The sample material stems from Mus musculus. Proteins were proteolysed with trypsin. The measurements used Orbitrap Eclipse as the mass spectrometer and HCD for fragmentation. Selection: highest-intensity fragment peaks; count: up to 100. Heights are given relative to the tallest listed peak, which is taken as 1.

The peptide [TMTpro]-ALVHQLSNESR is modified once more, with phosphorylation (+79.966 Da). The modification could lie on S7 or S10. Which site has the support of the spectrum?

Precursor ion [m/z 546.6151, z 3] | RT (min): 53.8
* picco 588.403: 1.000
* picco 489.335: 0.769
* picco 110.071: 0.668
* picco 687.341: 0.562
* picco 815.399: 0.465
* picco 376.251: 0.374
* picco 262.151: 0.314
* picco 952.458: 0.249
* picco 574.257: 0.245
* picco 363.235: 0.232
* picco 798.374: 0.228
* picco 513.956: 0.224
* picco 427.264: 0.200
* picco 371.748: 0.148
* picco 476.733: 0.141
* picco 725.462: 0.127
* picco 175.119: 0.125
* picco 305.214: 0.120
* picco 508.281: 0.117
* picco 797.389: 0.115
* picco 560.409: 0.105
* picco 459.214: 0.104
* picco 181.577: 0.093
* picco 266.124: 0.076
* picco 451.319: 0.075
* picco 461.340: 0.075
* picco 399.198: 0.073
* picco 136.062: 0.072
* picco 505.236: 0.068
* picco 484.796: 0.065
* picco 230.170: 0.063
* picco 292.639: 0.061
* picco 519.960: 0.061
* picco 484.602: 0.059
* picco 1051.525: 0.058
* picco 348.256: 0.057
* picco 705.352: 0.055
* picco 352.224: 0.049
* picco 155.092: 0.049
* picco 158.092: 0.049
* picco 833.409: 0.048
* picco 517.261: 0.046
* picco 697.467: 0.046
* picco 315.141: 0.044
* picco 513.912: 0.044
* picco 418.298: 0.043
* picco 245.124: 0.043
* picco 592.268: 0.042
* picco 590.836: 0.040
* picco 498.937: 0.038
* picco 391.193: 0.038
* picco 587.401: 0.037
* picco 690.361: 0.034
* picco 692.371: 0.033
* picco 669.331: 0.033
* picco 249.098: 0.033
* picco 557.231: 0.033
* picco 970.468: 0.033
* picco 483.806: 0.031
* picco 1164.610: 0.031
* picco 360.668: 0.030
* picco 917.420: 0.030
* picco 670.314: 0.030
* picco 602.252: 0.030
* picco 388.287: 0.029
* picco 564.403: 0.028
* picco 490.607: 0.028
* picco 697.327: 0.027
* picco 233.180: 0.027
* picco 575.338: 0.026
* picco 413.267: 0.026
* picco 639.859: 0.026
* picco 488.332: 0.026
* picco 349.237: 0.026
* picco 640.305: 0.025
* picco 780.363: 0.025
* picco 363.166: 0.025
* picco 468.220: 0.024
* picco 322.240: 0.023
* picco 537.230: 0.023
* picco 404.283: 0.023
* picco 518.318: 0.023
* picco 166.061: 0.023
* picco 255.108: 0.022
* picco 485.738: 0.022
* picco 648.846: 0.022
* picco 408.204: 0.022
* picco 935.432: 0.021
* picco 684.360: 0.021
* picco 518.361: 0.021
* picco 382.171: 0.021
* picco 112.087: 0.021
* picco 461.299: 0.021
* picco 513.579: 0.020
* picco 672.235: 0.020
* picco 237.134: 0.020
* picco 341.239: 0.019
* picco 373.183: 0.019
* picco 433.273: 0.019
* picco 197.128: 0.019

The site is S7: [TMTpro]-ALVHQLS[Phospho]NESR. ion(s): y2+ at 262.151, y3+ at 391.193 and y4+ at 505.236 | fits: S7 | does not fit: S10.

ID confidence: high
Peak identities: 588.403: b3+ | 489.335: b2+ | 110.071: imm H | 687.341: y6-H3PO4+ | 815.399: y7-H3PO4+ | 376.251: b1+ | 262.151: y2+ | 952.458: y8-H3PO4+ | 574.257: y5-H3PO4+ | 363.235: b4++ | 513.956: p-H3PO4+++ | 427.264: b5++ | 476.733: y8-H3PO4++ | 725.462: b4+ | 175.119: y1+ | 305.214: whole tag | 560.409: a3+ | 266.124: internal HQ | 461.340: a2+ | 505.236: y4+ | 1051.525: y9-H3PO4+ | 348.256: a1+ | 158.092: y1-NH3+ | 697.467: a4+ | 245.124: y2-NH3+ | 391.193: y3+ | 483.806: b6++ | 1164.610: y10-H3PO4+ | 575.338: b8-H3PO4++ | 639.859: b9-H3PO4++ | 518.318: b7-H3PO4++ | 408.204: y7-H3PO4++ | 112.087: imm R-NH3 | 672.235: y5+ | 237.134: internal VH | 373.183: y3-H2O+